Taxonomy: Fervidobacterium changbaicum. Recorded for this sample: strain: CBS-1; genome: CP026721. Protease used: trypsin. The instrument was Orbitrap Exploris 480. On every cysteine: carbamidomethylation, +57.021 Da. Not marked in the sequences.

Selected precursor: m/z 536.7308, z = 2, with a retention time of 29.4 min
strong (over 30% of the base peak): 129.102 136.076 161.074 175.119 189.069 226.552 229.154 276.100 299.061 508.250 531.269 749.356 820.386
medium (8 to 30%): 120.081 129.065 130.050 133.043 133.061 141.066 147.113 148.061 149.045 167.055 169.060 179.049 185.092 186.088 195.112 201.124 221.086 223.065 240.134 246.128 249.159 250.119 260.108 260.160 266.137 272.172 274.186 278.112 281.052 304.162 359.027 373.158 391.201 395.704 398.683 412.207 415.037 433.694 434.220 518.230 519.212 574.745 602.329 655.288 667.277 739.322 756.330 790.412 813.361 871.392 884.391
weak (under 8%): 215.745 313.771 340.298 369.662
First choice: GMAGTM[+15.9949]GFER, probability 99%
Modifications: oxidation on M6
Molecular formula: C43H69N13O15S2
Bonds covered: 7 of 9
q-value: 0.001
Source protein: Chemotaxis protein CheA (CBS1_00375, A0ABX5QPM3)
Protein positions: 51-60
Stretches of unproven order: G1-M2, G7-F8
Explained peaks: 175.119 y1, 304.162 y2, 508.250 y4, 655.288 y5, 756.330 y6, 813.361 y7, 884.391 y8, 189.069 b2, 260.108 b3, 369.662 y6-H2O 2+, 749.356 y7-CH4SO, 433.694 y8-H2O 2+, 161.074 a2, 120.081 imm(F)